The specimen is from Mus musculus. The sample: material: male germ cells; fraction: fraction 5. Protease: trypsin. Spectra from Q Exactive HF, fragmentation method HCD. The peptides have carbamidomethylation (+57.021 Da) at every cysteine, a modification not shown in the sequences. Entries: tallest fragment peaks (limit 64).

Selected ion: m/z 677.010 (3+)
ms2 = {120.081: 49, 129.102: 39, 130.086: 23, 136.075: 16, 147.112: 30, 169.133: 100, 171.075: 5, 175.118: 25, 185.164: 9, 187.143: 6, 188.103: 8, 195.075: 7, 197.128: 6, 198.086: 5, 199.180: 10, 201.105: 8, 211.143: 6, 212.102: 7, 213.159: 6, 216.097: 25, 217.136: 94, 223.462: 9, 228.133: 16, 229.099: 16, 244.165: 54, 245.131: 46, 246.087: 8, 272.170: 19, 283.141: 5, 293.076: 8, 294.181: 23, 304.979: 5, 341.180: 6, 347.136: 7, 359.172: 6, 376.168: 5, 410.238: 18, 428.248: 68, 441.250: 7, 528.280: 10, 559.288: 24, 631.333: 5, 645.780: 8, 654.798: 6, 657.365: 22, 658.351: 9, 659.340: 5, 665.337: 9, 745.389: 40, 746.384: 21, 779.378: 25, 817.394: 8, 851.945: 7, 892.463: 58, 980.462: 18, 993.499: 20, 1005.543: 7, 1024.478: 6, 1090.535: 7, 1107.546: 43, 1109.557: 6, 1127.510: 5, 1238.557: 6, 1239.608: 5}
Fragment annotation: 147.112 -> y1 +K, 294.181 -> y2 +F, 441.250 -> y3 +F, 528.280 -> y4 +S, 665.337 -> y5 +H, 779.378 -> y6 +N, 892.463 -> y7 +L, 1005.543 -> y8 +L, 851.945 -> y15 2+, 212.102 -> b2 +NP, 1024.478 -> b10, 129.102 -> y1-H2O, 130.086 -> y1-NH3, 195.075 -> b2-NH3, 283.141 -> int. PNA, 120.081 -> Imm-F
ID: NPDARPNASTLLNHSFFK - 0.99
Modified residues: none | Formula: C90H137N27O27 | Calculated mass: 2028.0177 Da | Share of listed intensity explained: 26% | Bond coverage: 10 of 17 | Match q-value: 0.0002 | From protein: STE20-related kinase adapter protein alpha (Strada, Q3UUJ4) | Protein positions: 363-380 | Species: Mus musculus | Observed mass: 2028.008 Da | Residues whose order the peaks leave open: N1-P2, A4-T10